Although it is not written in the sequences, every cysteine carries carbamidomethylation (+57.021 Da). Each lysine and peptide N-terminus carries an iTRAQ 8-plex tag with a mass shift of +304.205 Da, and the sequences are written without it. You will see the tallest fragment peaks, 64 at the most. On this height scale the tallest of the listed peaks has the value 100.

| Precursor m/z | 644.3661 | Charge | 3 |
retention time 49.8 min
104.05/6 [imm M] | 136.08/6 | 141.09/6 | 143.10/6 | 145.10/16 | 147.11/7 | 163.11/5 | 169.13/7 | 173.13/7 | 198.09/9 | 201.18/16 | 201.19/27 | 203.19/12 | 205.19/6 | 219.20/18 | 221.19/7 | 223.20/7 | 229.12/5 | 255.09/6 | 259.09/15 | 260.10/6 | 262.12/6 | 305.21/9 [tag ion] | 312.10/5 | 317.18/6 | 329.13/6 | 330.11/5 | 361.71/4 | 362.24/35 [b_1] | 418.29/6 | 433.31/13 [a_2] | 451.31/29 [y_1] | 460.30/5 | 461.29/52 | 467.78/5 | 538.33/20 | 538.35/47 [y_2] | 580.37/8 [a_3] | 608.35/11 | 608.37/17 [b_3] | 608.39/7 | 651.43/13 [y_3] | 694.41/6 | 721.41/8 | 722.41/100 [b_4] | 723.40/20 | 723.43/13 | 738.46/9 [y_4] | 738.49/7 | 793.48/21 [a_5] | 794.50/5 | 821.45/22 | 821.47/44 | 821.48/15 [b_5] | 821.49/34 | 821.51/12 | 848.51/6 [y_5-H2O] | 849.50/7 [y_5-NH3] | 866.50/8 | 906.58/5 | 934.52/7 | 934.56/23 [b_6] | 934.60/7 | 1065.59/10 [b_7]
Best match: GVFNVLMQSISK (99%)
Modifications: only the fixed ones
Elemental formula: C73[13C]14H147N21[15N]2O23S
Calculated mass: 1930.1171 Da
Precursor error: -21.0 ppm
Backbone bonds with an ion: 10 of 11
Observed mass: 1930.076 Da

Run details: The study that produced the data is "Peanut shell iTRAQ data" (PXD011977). Source species: Arachis hypogaea. Sample conditions: run type: fraction series; material: shell; extract: high-pH reversed-phase peptide fraction; itraq channels: mixed treatment conditions. Proteins were proteolysed with trypsin. The peptides were measured on TripleTOF 5600.